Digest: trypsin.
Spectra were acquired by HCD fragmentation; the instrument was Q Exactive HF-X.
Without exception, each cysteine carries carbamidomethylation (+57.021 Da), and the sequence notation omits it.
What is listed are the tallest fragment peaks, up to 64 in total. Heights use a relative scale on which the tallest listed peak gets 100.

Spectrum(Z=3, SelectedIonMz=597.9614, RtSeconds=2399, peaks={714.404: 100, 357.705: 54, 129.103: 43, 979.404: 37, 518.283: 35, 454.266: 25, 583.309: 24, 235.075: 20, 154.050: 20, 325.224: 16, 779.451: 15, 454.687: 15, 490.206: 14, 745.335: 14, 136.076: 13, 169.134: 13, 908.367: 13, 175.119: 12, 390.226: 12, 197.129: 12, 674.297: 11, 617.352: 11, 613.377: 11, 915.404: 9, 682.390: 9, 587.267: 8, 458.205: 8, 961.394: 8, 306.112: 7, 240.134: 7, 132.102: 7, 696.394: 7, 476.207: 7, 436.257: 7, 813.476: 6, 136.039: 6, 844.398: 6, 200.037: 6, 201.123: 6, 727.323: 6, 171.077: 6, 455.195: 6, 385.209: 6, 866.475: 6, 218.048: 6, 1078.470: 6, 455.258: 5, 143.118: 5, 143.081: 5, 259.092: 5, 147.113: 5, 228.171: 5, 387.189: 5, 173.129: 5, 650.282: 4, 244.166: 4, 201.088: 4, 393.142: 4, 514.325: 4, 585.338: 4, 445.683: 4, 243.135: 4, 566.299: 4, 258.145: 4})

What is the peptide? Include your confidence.
SM[+15.9949]ASKEEEAVPVKEEL
Confidence in the match: 0.99
Close rivals: none

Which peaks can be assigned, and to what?
y_1: 132.102
int. VP-CO: 169.134
b_2-CH4SO: 171.077
int. VP: 197.129
int. EA: 201.088
int. VK: 228.171
b_2: 235.075
int. KE-H2O: 240.134
y_2-H2O: 243.135
int. KE: 258.145
int. EE: 259.092
b_3: 306.112
int. PVK: 325.224
y_6²⁺: 357.705
int. KEE: 387.189
b_4: 393.142
b_8-H2O²⁺: 445.683
int. PVKE: 454.266
b_8²⁺: 454.687
b_9²⁺: 490.206
y_4: 518.283
int. PVKEE: 583.309
y_5: 617.352
b_6: 650.282
y_6-H2O: 696.394
y_6: 714.404
y_7: 813.476
b_8: 908.367
b_9-CH4SO: 915.404
b_9-H2O: 961.394
b_9: 979.404
b_10: 1078.470

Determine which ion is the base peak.
mz=714.404; ion=y_6; description=the last 6 residues (PVKEEL), charge 1+

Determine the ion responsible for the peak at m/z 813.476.
The signal at m/z 813.476 is annotated y_7: the last 7 residues (VPVKEEL), charge 1+.

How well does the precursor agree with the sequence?
The calculated m/z comes out at 597.9609, for an error of +0.9 ppm.